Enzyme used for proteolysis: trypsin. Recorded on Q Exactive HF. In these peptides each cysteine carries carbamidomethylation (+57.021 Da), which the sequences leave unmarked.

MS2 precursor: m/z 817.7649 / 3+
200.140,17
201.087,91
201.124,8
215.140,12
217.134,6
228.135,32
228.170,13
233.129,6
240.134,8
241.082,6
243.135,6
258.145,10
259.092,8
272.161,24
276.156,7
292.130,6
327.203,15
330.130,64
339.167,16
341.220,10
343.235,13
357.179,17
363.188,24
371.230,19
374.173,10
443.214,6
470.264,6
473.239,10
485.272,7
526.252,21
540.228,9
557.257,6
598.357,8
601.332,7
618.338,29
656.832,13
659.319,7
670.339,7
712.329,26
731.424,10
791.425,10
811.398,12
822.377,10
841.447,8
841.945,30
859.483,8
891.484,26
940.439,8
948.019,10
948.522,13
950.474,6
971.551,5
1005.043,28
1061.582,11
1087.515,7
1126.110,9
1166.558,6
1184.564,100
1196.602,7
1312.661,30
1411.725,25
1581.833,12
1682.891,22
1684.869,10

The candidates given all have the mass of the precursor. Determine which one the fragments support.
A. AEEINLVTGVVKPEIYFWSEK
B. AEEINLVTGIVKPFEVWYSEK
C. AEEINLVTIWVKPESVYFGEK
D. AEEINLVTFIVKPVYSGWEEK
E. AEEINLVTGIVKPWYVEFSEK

Chosen: B (AEEINLVTGIVKPFEVWYSEK).

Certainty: 99%
Interpreted peaks: y2+ at 276.156, y3+ at 363.188, y4+ at 526.252, y5+ at 712.329, y6+ at 811.398, y7+ at 940.439, y8+ at 1087.515, y9+ at 1184.564, y10+ at 1312.661, y10++ at 656.832, y11+ at 1411.725, y13+ at 1581.833, y13++ at 791.425, y14+ at 1682.891, y14++ at 841.945, y15++ at 891.484, y16++ at 948.019, y17++ at 1005.043, y18++ at 1061.582, y19++ at 1126.110, b2+ at 201.087, b3+ at 330.130, b4+ at 443.214, b5+ at 557.257, b6+ at 670.339, y2-H2O+ at 258.145, y9-H2O+ at 1166.558, b5-NH3+ at 540.228, internal-IN-CO at 200.140, internal-VT at 201.124, internal-EI-CO at 215.140, internal-IN at 228.135, internal-VK at 228.170, internal-EE-H2O at 241.082, internal-EI at 243.135, internal-EE at 259.092, internal-TGI at 272.161, internal-NLV at 327.203, internal-EIN-H2O at 339.167, internal-INL at 341.220, internal-EIN at 357.179, internal-LVTG at 371.230, internal-PFE at 374.173, internal-EINL at 470.264, internal-PFEV at 473.239, internal-PFEVW at 659.319, y16++ 13C at 948.522